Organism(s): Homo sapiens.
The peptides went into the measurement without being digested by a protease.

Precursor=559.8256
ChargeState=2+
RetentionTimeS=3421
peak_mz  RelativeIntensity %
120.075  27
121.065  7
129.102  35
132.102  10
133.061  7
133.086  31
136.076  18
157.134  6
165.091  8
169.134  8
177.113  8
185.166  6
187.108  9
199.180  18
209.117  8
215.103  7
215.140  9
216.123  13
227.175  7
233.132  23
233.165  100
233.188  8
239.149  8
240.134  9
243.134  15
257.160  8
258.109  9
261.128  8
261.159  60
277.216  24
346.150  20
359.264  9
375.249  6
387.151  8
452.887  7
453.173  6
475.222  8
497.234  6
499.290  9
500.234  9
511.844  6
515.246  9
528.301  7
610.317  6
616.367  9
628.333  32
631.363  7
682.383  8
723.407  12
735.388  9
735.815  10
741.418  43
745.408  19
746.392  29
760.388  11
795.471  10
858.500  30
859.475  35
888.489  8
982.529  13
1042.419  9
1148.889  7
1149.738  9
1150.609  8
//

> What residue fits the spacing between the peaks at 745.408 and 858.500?
The gap amounts to 113.092; the matching residue is leucine or isoleucine (L/I) at residue mass 113.084.

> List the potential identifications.
FLIEEQKIV, probability 0.99

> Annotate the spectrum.
233.165,a2
261.159,b2
359.264,y3
387.151,internal EEQ
499.290,internal EQKI
500.234,internal IEEQ
515.246,internal EEQK
616.367,y5
745.408,y6
760.388,b6
858.500,y7
888.489,b7